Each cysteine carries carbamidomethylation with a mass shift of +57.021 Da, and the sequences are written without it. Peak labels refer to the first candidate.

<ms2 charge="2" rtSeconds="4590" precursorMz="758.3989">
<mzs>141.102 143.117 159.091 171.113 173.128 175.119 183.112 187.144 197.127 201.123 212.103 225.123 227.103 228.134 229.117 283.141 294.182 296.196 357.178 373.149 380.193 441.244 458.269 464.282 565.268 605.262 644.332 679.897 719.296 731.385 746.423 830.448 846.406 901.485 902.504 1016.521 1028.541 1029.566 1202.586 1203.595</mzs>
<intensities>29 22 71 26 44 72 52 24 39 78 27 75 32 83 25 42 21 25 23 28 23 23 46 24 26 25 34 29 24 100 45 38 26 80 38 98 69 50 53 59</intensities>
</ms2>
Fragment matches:
731.385,y6
1016.521,y9
901.485,y8
201.123,b2
175.119,y1
159.091,imm(W)
1203.595,y10 isotope
1202.586,y10
183.112,b2-H2O
458.269,y4
173.128,a2
830.448,y7
373.149,int. WDA
171.113,int. AV
296.196,b3-H2O
441.244,y4-NH3
143.117,int. AV-CO
Best candidate: VTIWDAVCLPSVR 90%
PTMs: only the fixed ones
Formula: C68H110N18O19S
Precursor error: -5.5 ppm
Backbone bonds with an ion: 8 of 12
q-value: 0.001
Protein: WD repeat-containing protein 26 (MMYC01_209082, A0A175VSY4)

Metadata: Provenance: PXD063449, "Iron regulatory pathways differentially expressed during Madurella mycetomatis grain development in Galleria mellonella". Species of origin: Madurella mycetomatis. Experimental condition: strain: MM55; material: mycelia; treatment: iron limitation; time: 7 days; medium: iron-deplete yeast nitrogen base with glucose and glutamine, pH 6.5; extract: SDS lysate, FASP tryptic digest. Peptides were produced with trypsin as the protease. The fragmentation method was HCD, and the measurements were made on Q Exactive.